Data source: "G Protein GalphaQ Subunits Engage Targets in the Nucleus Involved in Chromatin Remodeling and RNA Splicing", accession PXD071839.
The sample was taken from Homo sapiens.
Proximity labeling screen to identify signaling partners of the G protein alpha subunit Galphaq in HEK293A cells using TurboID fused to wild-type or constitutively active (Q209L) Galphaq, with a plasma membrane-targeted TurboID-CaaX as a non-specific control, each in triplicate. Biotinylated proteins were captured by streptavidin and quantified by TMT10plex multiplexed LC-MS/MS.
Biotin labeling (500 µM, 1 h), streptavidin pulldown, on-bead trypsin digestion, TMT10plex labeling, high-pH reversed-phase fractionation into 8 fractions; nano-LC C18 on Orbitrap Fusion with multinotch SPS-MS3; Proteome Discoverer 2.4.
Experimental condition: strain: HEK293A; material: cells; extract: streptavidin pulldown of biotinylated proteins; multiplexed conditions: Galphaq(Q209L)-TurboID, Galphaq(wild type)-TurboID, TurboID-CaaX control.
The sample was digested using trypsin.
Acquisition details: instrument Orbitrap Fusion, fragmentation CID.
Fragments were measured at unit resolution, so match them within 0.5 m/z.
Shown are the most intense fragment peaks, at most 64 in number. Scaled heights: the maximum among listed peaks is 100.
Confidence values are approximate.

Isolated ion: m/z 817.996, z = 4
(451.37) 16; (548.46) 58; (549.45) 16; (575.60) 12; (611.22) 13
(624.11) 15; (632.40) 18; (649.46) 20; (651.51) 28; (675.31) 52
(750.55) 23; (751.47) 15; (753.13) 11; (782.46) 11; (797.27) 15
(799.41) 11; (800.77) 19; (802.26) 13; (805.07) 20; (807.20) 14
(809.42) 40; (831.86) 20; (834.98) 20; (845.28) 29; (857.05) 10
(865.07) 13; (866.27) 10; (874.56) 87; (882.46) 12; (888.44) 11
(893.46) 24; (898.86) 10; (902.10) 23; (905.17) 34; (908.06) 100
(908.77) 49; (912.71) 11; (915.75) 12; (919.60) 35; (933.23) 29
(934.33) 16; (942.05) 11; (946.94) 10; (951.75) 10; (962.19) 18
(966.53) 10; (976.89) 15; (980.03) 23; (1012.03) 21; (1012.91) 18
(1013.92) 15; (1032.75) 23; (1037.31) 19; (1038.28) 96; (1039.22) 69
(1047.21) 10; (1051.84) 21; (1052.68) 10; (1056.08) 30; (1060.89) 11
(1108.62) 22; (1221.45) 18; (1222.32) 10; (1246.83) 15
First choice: (+304.21)-IWLK(+304.21)AGLK(+304.21)EAPEGWQTPK(+304.21)
Reliability: firm, 98%
Close rivals: n/a
Modifications: a TMTpro tag on the N-terminus, a TMTpro tag on K4, a TMTpro tag on K8 and a TMTpro tag on K18
Share of listed intensity explained: 28%
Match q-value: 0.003
Species: Homo sapiens
Precursor neutral mass: 3267.955 Da
Order taken from the database: I1-E9, P11-Q15
Assignments: 451.37 (y1) | 548.46 (y2) | 549.45 (y2 M+1) | 575.60 (b4++ or y7++) | 632.40 (y3-NH3) | 649.46 (y3) | 675.31 (b10+++) | 874.56 (b15+++) | 908.06 (b16+++) | 976.89 (b9++) | 1060.89 (b11++ or y14++) | 1246.83 (b14++ or y8)